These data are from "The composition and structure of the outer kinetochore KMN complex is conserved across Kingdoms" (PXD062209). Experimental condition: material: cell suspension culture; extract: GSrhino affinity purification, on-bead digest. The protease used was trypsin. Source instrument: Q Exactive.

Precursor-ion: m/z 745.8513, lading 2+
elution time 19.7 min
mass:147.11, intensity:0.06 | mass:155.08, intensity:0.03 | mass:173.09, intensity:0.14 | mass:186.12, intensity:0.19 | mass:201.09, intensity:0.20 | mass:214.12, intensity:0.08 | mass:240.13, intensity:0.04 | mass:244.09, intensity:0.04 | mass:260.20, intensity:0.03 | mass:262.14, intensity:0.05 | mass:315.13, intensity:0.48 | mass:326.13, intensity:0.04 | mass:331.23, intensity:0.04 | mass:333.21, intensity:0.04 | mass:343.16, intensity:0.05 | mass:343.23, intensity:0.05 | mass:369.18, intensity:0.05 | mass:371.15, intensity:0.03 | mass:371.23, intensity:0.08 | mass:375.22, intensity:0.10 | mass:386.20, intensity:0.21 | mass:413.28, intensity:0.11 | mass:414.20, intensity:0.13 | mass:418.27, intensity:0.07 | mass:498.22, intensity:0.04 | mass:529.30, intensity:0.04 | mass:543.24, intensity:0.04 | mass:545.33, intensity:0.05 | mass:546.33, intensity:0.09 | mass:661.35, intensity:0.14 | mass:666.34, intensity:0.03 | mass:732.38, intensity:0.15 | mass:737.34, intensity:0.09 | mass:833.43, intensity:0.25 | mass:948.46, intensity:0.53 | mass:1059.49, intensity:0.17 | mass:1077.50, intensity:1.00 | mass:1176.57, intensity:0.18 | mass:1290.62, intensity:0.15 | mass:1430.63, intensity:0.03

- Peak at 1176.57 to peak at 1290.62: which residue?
  Here the gap is 114.05, a match for asparagine (N) with its residue mass of 114.04.

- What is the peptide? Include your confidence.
  AENVEDTADQSAIK [firm]

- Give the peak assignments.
  y1 147.11 | y2 260.20 | y3 331.23 | y4 418.27 | y5 546.33 | y6 661.35 | y7 732.38 | y8 833.43 | y9 948.46 | y10 1077.50 | y11 1176.57 | y12 1290.62 | b2 201.09 | b3 315.13 | b4 414.20 | b5 543.24 | y5-NH3 529.30 | y10-H2O 1059.49 | a2 173.09 | a4 386.20 | prec-NH3 2+ 737.34 | int(NV-CO) 186.12 | int(NV) 214.12 | int(EN) 244.09 | int(ENV) 343.16

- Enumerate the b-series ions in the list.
  b2, b3, b4 and b5.

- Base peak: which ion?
  Ion y10 is the peak at m/z 1077.50: the last 10 residues (EDTADQSAIK), charge 1+.